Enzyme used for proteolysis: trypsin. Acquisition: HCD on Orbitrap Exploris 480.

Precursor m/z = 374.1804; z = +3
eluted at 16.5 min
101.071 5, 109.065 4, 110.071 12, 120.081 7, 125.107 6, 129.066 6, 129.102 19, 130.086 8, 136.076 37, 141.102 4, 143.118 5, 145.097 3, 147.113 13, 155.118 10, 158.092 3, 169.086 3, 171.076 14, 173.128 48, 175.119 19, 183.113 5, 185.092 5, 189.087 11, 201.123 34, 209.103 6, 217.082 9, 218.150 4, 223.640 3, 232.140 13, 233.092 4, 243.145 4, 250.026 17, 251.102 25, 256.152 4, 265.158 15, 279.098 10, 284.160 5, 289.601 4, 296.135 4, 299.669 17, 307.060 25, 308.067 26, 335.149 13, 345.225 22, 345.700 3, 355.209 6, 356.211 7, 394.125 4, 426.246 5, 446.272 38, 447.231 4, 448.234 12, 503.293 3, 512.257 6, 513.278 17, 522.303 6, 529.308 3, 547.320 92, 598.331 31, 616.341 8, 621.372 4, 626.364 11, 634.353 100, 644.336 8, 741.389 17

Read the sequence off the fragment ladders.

Precursor m/z = 374.1804, charge = 3+, neutral mass = 1119.519 Da.

y ladder (C-terminus first), start = water + proton (19.018):
y1 147.113: +128.095 = K
y2 218.150: +71.037 = A
y3 355.209: +137.059 = H
y4 426.246: +71.037 = A
y5 513.278: +87.032 = S
y6 626.364: +113.086 = L/I
y7 741.389: +115.025 = D
How far from the last y ion to MH+? 379.14 = an open gap

That gives [gap 379.14]DLSAHAK; these steps do not settle the rest. Each L may be isoleucine.

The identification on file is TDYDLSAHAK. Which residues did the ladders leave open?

Gap 379.14 -> TDY (379.138)
Whole peptide: calculated 1119.520 Da, measured 1119.519.

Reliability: 0.99
Assignments:
immonium Y 136.076
y2-NH3+ 201.123
y1-H2O+ 129.102
y7+ 741.389
y5+ 513.278
y1+ 147.113
immonium H 110.071
y6+ 626.364
a2+ 189.087
b2+ 217.082
y1-NH3+ 130.086
y3+ 355.209
y4+ 426.246
y2+ 218.150
internal SAH 296.135
internal DYD 394.125